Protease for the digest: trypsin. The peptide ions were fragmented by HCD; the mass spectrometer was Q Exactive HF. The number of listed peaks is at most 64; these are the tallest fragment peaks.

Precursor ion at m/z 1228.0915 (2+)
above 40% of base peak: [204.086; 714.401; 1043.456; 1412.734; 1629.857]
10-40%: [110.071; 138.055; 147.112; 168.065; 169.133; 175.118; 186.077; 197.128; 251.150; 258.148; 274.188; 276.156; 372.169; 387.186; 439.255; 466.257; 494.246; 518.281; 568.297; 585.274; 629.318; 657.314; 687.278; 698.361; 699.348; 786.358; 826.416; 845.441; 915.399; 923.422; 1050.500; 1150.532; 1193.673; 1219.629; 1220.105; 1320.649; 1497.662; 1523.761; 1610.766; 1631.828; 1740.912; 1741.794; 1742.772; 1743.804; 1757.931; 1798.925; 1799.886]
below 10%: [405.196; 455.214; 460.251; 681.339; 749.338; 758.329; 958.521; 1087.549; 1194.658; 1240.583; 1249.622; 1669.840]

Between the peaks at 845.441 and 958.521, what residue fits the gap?
For a gap of 113.080, the match is leucine or isoleucine (L/I), with residue mass 113.084.

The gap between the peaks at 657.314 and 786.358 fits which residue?
For a gap of 129.044, the match is glutamate (E), with residue mass 129.043.

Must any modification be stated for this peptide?
No modifications to list.

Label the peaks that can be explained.
147.112,y1 +K
276.156,y2 +E
405.196,y3 +E
518.281,y4 +L
714.401,y6 +PV
845.441,y7 +M
958.521,y8 +L
1412.734,y12
1669.840,y14 +EQ
494.246,b4
657.314,b5 +Y
786.358,b6 +E
915.399,b7 +E
1043.456,b8 +Q
1497.662,b12
749.338,b12++
1610.766,b13 +L
1741.794,b14 +M
258.148,y2-H2O
387.186,y3-H2O
698.361,y12-NH3++
1523.761,y13-NH3
826.416,y14-H2O++
466.257,a4
629.318,a5
169.133,PV-CO internal
197.128,PV internal
372.169,AHY internal
439.255,PVLE internal
455.214,PVEE internal
568.297,PVEEL internal
110.071,H immonium

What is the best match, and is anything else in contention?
{"VWAHYEEQPVEELMPVLEEK": "almost certain, 99%"}

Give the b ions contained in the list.
b4, b5, b6, b7, b8, b12, b13 and b14.

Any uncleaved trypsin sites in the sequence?
Zero missed sites.

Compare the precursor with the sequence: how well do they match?
From the calculated m/z, 1228.0961, an error of -3.8 ppm follows.

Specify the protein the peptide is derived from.
Staphylococcal nuclease domain-containing protein 1 (SND1, Q863B3), residues 657 to 676.